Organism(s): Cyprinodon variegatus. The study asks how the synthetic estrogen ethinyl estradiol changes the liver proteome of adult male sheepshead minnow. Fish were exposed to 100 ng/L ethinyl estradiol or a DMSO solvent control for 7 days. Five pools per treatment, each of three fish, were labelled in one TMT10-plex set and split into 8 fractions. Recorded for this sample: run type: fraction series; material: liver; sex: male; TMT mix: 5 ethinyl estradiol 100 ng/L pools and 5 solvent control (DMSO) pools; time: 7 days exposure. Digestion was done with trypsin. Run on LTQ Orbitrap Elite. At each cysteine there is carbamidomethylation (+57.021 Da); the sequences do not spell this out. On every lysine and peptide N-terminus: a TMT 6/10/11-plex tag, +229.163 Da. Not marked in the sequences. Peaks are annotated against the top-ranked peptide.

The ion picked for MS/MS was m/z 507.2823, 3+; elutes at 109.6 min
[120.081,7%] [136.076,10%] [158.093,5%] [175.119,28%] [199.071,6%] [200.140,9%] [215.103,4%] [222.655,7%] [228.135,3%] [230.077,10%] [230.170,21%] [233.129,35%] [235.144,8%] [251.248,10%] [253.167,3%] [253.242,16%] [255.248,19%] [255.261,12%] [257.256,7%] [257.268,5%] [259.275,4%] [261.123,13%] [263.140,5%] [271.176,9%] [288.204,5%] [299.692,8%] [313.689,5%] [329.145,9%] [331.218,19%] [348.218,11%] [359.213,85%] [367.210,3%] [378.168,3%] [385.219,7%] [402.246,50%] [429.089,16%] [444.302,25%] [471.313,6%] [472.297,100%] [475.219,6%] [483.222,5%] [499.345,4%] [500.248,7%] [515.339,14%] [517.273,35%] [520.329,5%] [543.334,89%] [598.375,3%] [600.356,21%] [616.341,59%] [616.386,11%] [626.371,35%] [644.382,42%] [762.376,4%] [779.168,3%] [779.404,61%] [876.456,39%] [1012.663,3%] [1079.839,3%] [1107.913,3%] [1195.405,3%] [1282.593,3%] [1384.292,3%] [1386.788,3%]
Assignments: y1 +R = 175.119; y2 +L = 288.204; y3 +N = 402.246; y4 +D = 517.273; y5 +V = 616.341; y6 +Y = 779.404; y7 +P = 876.456; b1 +E = 359.213; b2 +I = 472.297; b3 +A = 543.334; b4 +T = 644.382; y1-NH3 = 158.093; y2-NH3 = 271.176; y3-NH3 = 385.219; y4-NH3 = 500.248; y6-NH3 = 762.376; b4-H2O = 626.371; a1 = 331.218; a2 = 444.302; a3 = 515.339; a4 = 616.386; int(NL-CO) = 200.140; int(VD) = 215.103; int(NL) = 228.135; int(DN) = 230.077; int(PY-CO) = 233.129; int(YV-CO) = 235.144; int(PY) = 261.123; int(YV) = 263.140; int(VDN) = 329.145; int(YVD) = 378.168; int(PYVD) = 475.219; Y immonium = 136.076; tag ion = 230.170
Assignment: EIATPYVDNLR, 99%
Calculated monoisotopic mass: 1518.8245 Da
Precursor mass error: +0.4 ppm
Intensity explained: 80%
Backbone bonds with an ion: 10 of 10
Protein: Apolipoprotein A-I-like (A0A3Q2G1M8)
Protein positions: 220-230
Observed mass: 1518.825 Da
Stretches of unproven order: none